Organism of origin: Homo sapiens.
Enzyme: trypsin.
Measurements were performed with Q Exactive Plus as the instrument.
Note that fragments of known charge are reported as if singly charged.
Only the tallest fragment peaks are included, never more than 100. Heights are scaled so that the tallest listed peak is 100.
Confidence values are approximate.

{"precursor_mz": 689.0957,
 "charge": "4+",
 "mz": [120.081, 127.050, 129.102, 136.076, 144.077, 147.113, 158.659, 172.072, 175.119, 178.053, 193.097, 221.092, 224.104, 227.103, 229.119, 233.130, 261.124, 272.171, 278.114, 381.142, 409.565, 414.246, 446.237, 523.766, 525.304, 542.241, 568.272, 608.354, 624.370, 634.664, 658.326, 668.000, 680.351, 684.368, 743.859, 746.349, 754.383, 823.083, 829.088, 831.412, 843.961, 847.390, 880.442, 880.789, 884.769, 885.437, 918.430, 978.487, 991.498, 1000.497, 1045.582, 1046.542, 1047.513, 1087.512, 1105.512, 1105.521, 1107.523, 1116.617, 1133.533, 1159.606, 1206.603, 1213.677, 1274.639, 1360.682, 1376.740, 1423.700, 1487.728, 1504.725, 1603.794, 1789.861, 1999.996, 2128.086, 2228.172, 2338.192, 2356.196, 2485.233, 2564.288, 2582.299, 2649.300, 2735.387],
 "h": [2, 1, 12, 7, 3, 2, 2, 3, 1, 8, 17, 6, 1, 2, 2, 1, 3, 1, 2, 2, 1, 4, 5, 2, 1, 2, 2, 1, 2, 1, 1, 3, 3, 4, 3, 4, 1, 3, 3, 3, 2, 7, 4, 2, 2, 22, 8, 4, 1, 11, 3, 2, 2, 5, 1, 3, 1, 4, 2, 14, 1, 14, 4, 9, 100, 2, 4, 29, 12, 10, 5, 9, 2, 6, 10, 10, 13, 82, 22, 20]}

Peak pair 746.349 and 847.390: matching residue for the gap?
For a gap of 101.041, the match is threonine (T), with residue mass 101.048.

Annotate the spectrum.
175.119 is y1, 272.171 is y2, 446.237 is y4, 746.349 is y7, 847.390 is y8, 918.430 is y9, 523.766 is y10^2+, 1159.606 is y11, 1274.639 is y12, 1504.725 is y14, 1603.794 is y15, 1789.861 is y17, 1999.996 is y19, 1000.497 is y19^2+, 2128.086 is y20, 2356.196 is y22, 2485.233 is y23, 829.088 is y23^3+, 2582.299 is y24, 880.442 is y25^3+, 172.072 is b2, 754.383 is b7, 743.859 is y14-H2O^2+, 991.498 is y19-H2O^2+, 2338.192 is y22-H2O, 2564.288 is y24-H2O, 381.142 is b4-NH3, 1360.682 is b13-H2O, 144.077 is a2, 227.103 is int(PE), 229.119 is int(EV)

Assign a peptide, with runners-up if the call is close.
1) NGPEEVKPLGEVETDLKATGNESSPR: 99%

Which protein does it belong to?
Transcription factor TFIIIB component B'' homolog (BDP1, A6H8Y1), residues 942 to 967.